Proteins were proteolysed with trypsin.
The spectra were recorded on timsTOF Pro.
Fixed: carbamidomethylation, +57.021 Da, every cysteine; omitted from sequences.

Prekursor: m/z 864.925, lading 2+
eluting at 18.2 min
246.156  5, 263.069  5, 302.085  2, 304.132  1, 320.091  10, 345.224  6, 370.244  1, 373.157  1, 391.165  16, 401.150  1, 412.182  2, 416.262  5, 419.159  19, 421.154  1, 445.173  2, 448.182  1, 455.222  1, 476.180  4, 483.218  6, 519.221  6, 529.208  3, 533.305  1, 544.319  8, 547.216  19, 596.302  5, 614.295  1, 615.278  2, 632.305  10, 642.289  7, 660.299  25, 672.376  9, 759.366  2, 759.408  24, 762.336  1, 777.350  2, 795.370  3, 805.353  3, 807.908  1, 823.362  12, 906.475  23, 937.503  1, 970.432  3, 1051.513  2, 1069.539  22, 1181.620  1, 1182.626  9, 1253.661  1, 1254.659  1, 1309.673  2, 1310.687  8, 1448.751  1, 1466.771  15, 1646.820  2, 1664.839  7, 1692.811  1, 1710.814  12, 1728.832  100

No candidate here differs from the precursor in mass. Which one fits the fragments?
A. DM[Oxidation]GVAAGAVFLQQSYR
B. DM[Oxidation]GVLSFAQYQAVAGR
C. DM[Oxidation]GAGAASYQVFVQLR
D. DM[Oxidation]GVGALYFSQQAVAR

Answer: D

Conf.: good, 90%
Marked peaks: {"y2": 246.16, "y3": 345.22, "y4": 416.26, "y5": 544.32, "y6": 672.38, "y7": 759.41, "y8": 906.48, "y9": 1069.54, "y10": 1182.63, "y11": 1253.66, "y12": 1310.69, "y14": 1466.77, "b2": 263.07, "b3": 320.09, "b4": 419.16, "b5": 476.18, "b6": 547.22, "b7": 660.30, "b8": 823.36, "b9": 970.43, "y14-18": 1448.75, "b4-18": 401.15, "b5-64": 412.18, "b6-64": 483.22, "b6-18": 529.21, "b7-64": 596.30, "b7-18": 642.29, "b8-64": 759.37, "b8-18": 805.35, "a4": 391.17, "a5": 448.18, "a6": 519.22, "a7": 632.31, "a8": 795.37, "precursor": 1728.83, "internal-M[Oxidation]GV": 304.13, "y11 isotope": 1254.66}